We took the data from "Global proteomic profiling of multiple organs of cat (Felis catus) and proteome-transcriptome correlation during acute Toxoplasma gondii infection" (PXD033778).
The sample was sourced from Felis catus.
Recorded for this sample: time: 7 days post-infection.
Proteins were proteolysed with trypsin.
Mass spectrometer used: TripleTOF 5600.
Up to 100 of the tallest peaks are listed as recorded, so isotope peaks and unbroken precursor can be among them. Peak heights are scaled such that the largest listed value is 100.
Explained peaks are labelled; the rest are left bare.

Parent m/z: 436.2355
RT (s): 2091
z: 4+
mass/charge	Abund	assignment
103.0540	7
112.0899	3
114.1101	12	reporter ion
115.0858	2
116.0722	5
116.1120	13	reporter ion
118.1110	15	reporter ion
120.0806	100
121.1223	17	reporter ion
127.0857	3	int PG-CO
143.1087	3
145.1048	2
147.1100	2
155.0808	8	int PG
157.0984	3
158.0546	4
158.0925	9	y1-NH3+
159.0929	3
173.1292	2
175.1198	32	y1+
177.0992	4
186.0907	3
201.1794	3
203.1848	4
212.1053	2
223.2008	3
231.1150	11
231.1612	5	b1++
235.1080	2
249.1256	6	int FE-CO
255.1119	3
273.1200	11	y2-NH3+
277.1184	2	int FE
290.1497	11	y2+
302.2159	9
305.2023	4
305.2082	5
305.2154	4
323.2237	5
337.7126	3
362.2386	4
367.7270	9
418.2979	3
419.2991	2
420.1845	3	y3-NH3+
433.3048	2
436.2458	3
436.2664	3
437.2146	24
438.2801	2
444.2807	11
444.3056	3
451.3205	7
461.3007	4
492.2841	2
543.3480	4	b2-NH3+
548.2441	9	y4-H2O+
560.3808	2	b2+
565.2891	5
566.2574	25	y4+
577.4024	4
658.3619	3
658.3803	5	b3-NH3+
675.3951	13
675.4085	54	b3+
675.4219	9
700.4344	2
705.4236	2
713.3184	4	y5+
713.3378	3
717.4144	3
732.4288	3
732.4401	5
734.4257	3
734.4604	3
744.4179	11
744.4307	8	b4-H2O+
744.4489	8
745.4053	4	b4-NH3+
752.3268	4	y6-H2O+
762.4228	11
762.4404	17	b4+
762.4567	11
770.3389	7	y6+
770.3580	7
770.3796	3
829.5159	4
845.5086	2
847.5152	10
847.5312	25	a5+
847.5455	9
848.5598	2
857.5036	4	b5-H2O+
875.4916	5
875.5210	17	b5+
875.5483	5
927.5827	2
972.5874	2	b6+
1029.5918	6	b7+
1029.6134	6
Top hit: [+304.2054]-RVDSIPGFEFDR
Confidence in the match: 99%
Mods: an iTRAQ 8-plex tag on the N-terminus
Molecular formula: C71[13C]7H120N21[15N]O23
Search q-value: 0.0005
Protein match: Peptidase M1 leukotriene A4 hydrolase/aminopeptidase C-terminal domain-containing protein (RNPEP, A0ABI7YND1)
Residues: 470-481
Protein's organism: Felis catus
Residues whose order the peaks leave open: E9-F10